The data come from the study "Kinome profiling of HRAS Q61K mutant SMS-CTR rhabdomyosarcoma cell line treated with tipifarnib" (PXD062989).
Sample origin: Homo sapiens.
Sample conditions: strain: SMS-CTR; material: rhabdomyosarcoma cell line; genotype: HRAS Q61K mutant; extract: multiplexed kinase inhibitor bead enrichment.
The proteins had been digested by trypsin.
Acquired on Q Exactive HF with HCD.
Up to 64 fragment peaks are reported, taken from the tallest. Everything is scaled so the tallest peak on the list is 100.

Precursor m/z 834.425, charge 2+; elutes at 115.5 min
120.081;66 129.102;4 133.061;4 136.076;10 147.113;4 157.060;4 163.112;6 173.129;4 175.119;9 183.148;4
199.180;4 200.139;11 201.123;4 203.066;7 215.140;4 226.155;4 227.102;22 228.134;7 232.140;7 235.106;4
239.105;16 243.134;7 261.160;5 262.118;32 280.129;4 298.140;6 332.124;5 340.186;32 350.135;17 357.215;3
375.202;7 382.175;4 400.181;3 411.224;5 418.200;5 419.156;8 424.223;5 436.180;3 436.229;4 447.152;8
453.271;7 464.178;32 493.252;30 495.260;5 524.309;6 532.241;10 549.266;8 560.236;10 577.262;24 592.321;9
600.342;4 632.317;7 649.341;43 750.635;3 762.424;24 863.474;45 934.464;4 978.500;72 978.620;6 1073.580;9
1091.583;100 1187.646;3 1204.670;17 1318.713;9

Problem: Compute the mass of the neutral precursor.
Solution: 1666.835 Da, from (m/z − 1.00728) × 2.

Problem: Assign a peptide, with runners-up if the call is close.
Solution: SDFNIIDTLGVGGFGR
Assignment confidence: 99%

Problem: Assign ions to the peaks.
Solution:
immonium F 120.081
y1 175.119
int. NI-CO 200.139
b2 203.066
int. TL 215.140
int. NI 228.134
y2 232.140
int. FN 262.118
b3-H2O 332.124
b3 350.135
int. FNI 375.202
a4 436.180
y4 436.229
b4-NH3 447.152
b4 464.178
y5 493.252
a5 549.266
b5-NH3 560.236
b5 577.262
y6 592.321
y7-NH3 632.317
y7 649.341
y8 762.424
y9 863.474
y10 978.500
y11-H2O 1073.580
y11 1091.583
y12-NH3 1187.646
y12 1204.670
y13 1318.713